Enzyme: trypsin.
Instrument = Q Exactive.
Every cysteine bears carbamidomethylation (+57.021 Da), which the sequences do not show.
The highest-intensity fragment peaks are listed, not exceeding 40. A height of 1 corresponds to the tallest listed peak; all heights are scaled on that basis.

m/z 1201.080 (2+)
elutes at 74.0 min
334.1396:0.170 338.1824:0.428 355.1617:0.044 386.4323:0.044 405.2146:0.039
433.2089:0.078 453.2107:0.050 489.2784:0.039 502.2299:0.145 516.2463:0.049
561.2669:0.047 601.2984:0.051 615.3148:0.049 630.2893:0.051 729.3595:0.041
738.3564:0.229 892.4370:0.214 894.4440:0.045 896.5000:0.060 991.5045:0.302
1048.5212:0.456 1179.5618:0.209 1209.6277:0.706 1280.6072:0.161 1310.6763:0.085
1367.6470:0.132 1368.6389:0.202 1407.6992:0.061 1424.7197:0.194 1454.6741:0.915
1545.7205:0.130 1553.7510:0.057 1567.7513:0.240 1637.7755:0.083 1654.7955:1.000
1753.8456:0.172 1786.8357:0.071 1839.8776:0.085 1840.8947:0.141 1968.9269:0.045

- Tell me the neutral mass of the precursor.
  2400.145 Da, the result of (m/z minus 1.00728) times 2.

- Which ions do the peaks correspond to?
  338.18 = y(2); 453.21 = y(3); 738.36 = y(5); 894.44 = y(7); 991.50 = y(8); 1048.52 = y(9); 1179.56 = y(10); 1280.61 = y(11); 1367.65 = y(12); 1454.67 = y(13); 1567.75 = y(14); 1654.80 = y(15); 1753.85 = y(16); 1840.89 = y(17); 1968.93 = y(18); 334.14 = b(3); 433.21 = b(4); 561.27 = b(5); 1637.78 = y(15)-NH3; 630.29 = b(6)-H2O; 729.36 = b(7)-H2O; 405.21 = a(4); 1368.64 = y(12)+i

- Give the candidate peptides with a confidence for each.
  1) ADFVQSVSISSTMGPGVWVDYR 0.99

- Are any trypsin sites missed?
  None were missed.